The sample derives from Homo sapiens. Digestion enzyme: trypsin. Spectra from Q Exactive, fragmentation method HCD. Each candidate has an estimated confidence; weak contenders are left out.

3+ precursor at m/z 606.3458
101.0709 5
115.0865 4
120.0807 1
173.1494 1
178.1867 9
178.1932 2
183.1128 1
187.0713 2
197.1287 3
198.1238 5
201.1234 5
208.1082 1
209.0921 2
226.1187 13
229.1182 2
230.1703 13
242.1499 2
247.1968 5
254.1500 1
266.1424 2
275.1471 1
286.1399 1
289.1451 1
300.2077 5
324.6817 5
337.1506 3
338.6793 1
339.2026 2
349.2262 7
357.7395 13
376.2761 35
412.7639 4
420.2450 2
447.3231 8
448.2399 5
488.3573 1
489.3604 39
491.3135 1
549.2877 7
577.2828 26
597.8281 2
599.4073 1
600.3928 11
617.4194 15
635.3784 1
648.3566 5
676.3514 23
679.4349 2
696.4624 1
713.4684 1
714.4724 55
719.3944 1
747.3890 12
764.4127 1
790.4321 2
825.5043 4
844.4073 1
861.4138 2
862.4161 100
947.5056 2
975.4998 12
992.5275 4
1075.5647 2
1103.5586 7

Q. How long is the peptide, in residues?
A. Its length is 11 residues.

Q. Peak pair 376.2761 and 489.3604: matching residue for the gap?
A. The spacing of 113.0843 matches leucine or isoleucine (L/I), whose residue mass is 113.0841.

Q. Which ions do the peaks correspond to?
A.
376.2761 y1
489.3604 y2
617.4194 y3
714.4724 y4
357.7395 y4++
448.2399 b1
577.2828 b2
676.3514 b3
747.3890 b4
862.4161 b5
975.4998 b6
1103.5586 b7
599.4073 y3-H2O
600.3928 y3-NH3
696.4624 y4-H2O
349.2262 y4-NH3++
825.5043 y5-NH3
844.4073 b5-H2O
420.2450 a1
549.2877 a2
648.3566 a3
719.3944 a4
947.5056 a6
1075.5647 a7
187.0713 internal-AD
198.1238 internal-QP-CO
201.1234 internal-EV-CO
226.1187 internal-QP
229.1182 internal-EV
242.1499 internal-LQ
286.1399 internal-VAD
339.2026 internal-LQP
101.0709 Q immonium
230.1703 cleaved tag

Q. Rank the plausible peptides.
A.
1. [TMT6plex]-W[Dioxidation]EVADLQPQLK[TMT6plex] (90%)

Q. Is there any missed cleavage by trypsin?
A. None present.

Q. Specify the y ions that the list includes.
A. y1, y2, y3 and y4.

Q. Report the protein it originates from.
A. Cytochrome b-c1 complex subunit 2, mitochondrial (UQCRC2, P22695), residues 149 to 159.